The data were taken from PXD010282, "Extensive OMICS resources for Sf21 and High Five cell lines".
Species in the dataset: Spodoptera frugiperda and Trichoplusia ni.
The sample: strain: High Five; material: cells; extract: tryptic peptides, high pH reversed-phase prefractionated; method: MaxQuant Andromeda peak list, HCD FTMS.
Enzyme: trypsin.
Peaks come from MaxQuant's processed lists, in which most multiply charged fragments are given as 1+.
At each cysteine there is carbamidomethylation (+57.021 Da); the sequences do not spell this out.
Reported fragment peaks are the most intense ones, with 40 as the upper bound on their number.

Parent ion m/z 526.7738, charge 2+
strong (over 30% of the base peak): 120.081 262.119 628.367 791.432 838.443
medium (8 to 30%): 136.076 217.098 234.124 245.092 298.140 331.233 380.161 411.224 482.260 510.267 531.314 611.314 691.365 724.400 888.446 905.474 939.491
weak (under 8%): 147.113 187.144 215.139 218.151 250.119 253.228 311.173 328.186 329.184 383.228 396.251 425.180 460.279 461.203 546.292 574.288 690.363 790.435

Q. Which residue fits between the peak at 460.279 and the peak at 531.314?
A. Measured gap 71.035 versus residue mass 71.037: a match to alanine (A).

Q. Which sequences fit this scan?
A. FNYPAEIAK
Confidence in the match: 0.99

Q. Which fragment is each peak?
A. {"immonium F": 120.081, "immonium Y": 136.076, "y1": 147.113, "y2": 218.151, "a2": 234.124, "b2-NH3": 245.092, "b2": 262.119, "int(PAE)": 298.140, "y3": 331.233, "int(PAEI)": 411.224, "b3": 425.180, "y4": 460.279, "int(YPAE)": 461.203, "int(PAEIA)": 482.260, "y5": 531.314, "y6": 628.367, "y7": 791.432, "y8-NH3": 888.446, "y8": 905.474}

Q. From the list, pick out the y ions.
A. y1, y2, y3, y4, y5, y6, y7 and y8.

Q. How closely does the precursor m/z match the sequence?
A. m/z (calc) = 526.7742; error = -0.8 ppm.

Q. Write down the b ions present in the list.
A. b2 and b3.

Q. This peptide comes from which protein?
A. 5'-nucleotidase domain-containing protein 3-like (LOC113506463, A0A7E5WXU2, Trichoplusia ni), residues 116 to 124.